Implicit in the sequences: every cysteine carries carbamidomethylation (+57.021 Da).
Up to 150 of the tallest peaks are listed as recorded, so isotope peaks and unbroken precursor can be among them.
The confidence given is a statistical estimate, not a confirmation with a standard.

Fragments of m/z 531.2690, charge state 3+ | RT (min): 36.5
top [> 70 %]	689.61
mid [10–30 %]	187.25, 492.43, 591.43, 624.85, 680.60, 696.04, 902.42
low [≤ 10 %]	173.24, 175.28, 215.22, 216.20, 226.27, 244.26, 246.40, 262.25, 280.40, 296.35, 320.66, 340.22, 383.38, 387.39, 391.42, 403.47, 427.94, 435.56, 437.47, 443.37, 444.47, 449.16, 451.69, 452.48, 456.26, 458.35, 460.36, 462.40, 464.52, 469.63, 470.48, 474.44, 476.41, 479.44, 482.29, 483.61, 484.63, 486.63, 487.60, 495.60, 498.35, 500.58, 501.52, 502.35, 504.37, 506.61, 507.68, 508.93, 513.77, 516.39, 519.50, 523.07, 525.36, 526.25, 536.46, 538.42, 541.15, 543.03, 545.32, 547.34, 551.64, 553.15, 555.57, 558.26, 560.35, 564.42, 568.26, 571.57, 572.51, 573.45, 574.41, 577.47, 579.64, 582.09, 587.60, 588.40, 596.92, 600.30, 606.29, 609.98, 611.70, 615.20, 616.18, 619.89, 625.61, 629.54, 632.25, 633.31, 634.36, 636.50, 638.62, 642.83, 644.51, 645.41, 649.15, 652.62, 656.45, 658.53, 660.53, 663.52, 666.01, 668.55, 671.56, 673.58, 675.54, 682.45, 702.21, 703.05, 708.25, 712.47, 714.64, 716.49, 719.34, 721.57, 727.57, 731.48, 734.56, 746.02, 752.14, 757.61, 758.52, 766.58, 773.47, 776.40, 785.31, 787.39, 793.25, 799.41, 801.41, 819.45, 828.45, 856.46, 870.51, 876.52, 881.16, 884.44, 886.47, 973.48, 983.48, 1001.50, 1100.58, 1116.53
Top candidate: TIETRDGEVVTESR 99%
Chemical formula: C64H110N20O27
Calculated mass: 1590.7849 Da
Precursor mass error: +0.2 ppm
Explained intensity: 42%
Bond coverage: 7 of 13
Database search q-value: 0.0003
Source protein: Peripherin isoform X2 (PRPH, A0A6J0SYJ0)
Protein positions: 450-463
Precursor neutral mass: 1590.785 Da
Explained peaks: 689.61 y12(2+); 187.25 a2; 680.60 y12-H2O(2+); 492.43 y4 or b9-H2O(2+); 624.85 y11(2+); 902.42 b8; 591.43 y5; 1001.50 b9; 746.02 y13(2+); 819.45 y7; 215.22 b2; 262.25 y2; 666.01 b12(2+)

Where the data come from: Source organism: Pogona vitticeps. Cleavage enzyme: trypsin. Tandem mass spectra were obtained on Orbitrap Fusion Lumos. Fragment masses are of low resolution, good to about 0.5 m/z.